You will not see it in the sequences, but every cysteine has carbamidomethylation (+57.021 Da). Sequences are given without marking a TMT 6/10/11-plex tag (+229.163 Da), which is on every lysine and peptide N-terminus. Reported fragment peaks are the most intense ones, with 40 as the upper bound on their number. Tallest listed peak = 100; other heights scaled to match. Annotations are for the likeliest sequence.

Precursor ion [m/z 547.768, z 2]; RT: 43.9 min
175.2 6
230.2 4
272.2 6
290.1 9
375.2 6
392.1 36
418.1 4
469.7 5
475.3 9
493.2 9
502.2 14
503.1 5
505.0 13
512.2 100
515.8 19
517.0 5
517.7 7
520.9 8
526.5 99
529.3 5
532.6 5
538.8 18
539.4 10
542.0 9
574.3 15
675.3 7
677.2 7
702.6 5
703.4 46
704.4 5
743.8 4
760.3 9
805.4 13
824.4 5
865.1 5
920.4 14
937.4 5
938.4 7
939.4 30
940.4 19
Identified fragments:
175.2 y1 +R
392.1 y3 +GC
677.2 y6 +GVE
418.1 b2 +GM
475.3 b3 +G
574.3 b4 +V
703.4 b5 +E
760.3 b6 +G
920.4 b7 +C
375.2 y3-NH3
675.3 a5
538.8 parent-H2O 2+
704.4 b5 iso1
Top candidate: GMGVEGCR
P(correct): 99%
Share of listed intensity explained: 30% | Protein match: Ubiquitinconjugating enzyme subfamily protein (PAPYR_6789, A0ABQ8UK41) | Position in protein: 1180-1187 | Species: Paratrimastix pyriformis | Measured neutral mass: 1093.521 Da | Peptide ends: one end was not made by the enzyme | Residues the ladder does not order: G1-M2

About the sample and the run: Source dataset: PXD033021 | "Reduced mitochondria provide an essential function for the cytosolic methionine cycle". Sample species: Paratrimastix pyriformis. Conditions of this sample: material: cells; tmt channels: differential centrifugation subcellular fractions (LOPIT). Enzymatic digestion was performed using trypsin. Spectra from Orbitrap Fusion, fragmentation method CID. Low-resolution MS/MS; allow 0.5 m/z on fragment masses.